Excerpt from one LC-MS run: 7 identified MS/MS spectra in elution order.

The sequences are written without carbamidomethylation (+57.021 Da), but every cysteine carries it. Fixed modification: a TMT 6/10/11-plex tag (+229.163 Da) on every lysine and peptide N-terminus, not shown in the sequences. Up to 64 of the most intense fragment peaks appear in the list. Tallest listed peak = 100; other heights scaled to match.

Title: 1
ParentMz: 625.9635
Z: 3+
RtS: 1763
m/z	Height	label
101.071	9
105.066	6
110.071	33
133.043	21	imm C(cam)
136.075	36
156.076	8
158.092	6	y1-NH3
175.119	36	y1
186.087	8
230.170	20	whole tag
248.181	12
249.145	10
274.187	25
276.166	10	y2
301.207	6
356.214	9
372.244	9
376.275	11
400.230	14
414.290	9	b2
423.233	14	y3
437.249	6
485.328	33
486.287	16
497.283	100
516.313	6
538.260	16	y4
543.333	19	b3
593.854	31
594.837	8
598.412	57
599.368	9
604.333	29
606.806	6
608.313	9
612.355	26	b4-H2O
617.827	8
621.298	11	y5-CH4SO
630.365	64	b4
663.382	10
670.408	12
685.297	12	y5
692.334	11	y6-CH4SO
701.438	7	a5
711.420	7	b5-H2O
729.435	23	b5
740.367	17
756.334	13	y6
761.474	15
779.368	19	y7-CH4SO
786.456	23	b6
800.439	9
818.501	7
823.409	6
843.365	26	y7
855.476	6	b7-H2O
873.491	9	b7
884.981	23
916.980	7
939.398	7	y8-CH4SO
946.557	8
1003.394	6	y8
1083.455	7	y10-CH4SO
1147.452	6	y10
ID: LAESVGSCSAM[Oxidation]DFTR
Posterior probability: 0.99
Modifications: oxidation on M11 | Elemental formula: C74[13C]4H127N20[15N]O28S2 | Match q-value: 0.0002 | Source protein: Arginine biosynthesis bifunctional protein ArgJ (argJ, A0ABX6NF04) | Protein positions: 127-141 | Species: Oceanidesulfovibrio marinus
Apparently also in the isolation window: AGGAIAM[Oxidation]QEHFIEVR [z=3] - 274.187 [y2], 486.287 [b4], 516.313 [y4], 599.368 [b5], 663.382 [y5], 670.408 [b6], 800.439 [y6]

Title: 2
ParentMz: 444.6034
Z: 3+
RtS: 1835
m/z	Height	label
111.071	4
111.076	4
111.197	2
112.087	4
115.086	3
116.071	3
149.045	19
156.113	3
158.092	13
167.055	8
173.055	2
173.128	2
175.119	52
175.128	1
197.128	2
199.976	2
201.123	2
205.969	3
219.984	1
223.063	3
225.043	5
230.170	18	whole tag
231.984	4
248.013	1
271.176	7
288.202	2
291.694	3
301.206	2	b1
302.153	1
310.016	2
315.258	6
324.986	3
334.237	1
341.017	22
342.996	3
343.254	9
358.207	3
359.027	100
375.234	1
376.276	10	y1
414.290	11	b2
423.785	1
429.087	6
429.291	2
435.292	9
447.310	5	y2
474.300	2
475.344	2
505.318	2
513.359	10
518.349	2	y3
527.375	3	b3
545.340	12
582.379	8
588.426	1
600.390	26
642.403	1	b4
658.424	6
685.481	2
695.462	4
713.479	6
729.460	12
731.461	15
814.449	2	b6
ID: ALLDGDAAK
Posterior probability: 0.90
Modifications: only the fixed ones | Elemental formula: C53[13C]8H104N12[15N]2O18 | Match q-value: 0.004 | Source protein: Formate dehydrogenase accessory protein FdhE (fdhE, A0A6P1ZDB5) | Protein positions: 124-132 | Species: Oceanidesulfovibrio marinus

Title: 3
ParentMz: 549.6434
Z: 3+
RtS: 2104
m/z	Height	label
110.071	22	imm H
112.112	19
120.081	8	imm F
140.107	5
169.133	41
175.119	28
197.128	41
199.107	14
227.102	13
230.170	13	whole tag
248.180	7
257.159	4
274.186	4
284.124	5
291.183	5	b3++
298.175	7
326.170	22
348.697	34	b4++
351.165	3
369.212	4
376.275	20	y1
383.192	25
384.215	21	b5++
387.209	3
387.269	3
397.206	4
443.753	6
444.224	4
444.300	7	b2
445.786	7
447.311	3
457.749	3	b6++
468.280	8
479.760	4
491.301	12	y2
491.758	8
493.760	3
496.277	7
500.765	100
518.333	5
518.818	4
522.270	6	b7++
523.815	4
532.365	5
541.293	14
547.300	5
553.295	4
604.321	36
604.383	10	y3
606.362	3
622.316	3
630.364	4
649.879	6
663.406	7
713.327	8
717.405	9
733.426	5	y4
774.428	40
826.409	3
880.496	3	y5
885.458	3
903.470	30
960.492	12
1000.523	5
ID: TLHDAFELDK
Posterior probability: 0.99
Modifications: only the fixed ones | Elemental formula: C69[13C]8H121N15[15N]2O22 | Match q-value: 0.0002

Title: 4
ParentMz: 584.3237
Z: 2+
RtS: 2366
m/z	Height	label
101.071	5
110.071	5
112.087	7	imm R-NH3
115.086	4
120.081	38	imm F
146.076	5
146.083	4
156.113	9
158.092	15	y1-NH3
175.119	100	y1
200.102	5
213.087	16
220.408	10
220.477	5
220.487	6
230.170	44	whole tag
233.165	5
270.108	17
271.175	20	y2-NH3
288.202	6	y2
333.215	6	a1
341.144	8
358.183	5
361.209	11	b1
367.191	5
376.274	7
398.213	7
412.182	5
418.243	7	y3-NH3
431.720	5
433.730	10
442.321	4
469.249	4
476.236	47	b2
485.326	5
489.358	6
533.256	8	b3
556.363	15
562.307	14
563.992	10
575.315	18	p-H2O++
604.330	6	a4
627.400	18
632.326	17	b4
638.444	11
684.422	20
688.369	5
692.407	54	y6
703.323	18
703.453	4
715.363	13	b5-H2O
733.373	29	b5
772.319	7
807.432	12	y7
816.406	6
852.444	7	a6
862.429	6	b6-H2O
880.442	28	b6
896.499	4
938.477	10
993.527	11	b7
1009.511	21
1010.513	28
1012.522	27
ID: MDGVTFLR
Posterior probability: 0.99
Modifications: only the fixed ones | Elemental formula: C49[13C]4H87N12[15N]O14S | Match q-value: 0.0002 | Source protein: Protein-glutamate methylesterase/protein-glutamine glutaminase (cheB, A0ABX6NEV8) | Protein positions: 65-72 | Species: Oceanidesulfovibrio marinus

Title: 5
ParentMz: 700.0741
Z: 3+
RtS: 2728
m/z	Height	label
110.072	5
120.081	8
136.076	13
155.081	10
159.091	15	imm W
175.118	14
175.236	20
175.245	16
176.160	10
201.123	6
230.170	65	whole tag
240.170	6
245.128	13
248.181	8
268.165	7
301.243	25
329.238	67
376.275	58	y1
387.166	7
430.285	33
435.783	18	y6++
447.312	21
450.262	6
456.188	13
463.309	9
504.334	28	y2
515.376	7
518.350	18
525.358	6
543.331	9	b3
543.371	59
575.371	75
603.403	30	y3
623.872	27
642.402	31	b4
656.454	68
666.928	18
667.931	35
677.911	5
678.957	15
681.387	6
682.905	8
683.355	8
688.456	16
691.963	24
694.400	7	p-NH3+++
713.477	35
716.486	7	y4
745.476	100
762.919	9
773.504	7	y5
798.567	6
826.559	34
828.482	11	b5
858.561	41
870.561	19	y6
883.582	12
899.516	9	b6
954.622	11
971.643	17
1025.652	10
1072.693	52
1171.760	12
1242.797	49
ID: EAIVWATNNPGIVQK
Posterior probability: 0.99
Modifications: only the fixed ones | Elemental formula: C90[13C]8H158N22[15N]2O26 | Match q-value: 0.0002 | Source protein: ABC transporter substrate-binding protein (DQK91_19555, A0A6P1ZEQ2) | Protein positions: 292-306 | Species: Oceanidesulfovibrio marinus

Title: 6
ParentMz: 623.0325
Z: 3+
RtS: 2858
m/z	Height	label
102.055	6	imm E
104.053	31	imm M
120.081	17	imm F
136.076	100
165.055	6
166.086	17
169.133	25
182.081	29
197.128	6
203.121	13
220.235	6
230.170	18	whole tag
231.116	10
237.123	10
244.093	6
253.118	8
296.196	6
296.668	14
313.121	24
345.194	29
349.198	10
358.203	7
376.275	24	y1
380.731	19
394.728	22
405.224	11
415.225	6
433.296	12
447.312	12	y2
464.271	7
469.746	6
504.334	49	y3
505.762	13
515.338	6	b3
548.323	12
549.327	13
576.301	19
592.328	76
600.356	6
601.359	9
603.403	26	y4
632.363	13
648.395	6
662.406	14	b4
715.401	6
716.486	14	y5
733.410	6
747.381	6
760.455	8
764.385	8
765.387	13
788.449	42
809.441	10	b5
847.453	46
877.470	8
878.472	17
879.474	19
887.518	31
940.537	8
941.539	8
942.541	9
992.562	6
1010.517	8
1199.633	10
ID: ALTFM[Oxidation]ENVLVGAK
Posterior probability: 0.99
Modifications: oxidation on M5 | Elemental formula: C79[13C]8H145N17[15N]2O23S | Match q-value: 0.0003

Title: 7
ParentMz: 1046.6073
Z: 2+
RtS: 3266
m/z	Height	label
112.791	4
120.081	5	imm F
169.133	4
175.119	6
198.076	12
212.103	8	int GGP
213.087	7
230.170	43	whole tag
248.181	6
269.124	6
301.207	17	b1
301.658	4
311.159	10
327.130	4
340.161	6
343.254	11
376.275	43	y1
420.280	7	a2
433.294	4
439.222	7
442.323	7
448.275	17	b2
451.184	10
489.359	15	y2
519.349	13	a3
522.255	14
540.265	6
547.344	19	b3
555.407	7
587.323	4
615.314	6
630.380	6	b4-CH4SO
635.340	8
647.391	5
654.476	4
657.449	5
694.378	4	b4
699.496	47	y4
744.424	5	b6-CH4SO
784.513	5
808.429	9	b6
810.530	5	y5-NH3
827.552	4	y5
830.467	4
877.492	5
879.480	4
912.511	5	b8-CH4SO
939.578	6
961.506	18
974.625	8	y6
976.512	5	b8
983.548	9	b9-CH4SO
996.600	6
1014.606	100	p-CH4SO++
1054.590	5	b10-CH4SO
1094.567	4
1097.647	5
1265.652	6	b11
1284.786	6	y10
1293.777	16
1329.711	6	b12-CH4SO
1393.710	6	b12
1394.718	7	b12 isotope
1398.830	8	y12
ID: AFVM[Oxidation]GGPAAAFQPLLK
Posterior probability: 0.99
Modifications: oxidation on M4 | Elemental formula: C93[13C]8H160N20[15N]2O23S | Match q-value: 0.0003 | Source protein: Hydantoinase/oxoprolinase family protein (DQK91_07340, A0A6P1ZMB1) | Protein positions: 417-432 | Species: Oceanidesulfovibrio marinus

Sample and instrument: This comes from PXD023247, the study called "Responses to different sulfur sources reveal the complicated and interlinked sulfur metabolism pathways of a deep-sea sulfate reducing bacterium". Taxonomy: Oceanidesulfovibrio marinus. The peptides come from proteins digested with trypsin. Recorded with HCD fragmentation (instrument: Q Exactive Plus).